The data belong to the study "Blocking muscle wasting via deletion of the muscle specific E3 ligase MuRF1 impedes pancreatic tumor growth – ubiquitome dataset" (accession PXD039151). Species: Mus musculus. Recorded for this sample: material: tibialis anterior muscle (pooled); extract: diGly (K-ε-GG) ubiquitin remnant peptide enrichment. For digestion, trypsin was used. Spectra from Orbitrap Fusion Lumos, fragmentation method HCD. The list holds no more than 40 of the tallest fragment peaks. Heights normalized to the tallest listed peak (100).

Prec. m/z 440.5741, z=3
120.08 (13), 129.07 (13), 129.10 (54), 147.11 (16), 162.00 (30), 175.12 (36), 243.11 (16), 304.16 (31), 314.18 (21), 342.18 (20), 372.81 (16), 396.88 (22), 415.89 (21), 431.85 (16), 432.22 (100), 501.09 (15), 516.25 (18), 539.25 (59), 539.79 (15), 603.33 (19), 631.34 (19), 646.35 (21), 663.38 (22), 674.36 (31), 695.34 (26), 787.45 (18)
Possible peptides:
1. KFEQLK(gg)QER, 99%
PTMs: a diglycine remnant of ubiquitin on K6; Error: +0.8 ppm; Intensity explained: 39%; Backbone bonds with an ion: 5 of 8; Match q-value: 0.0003; From protein: Polyadenylate-binding protein (Pabpc4, Q6PHQ9); Observed mass: 1318.700 Da; Residues the ladder does not order: K1-Q4
Annotation:
mz,ion
175.12,y(1)
304.16,y(2)
432.22,y(3)
674.36,y(4)
787.45,y(5)
646.35,b(5)
516.25,b(4)-NH3
120.08,immonium F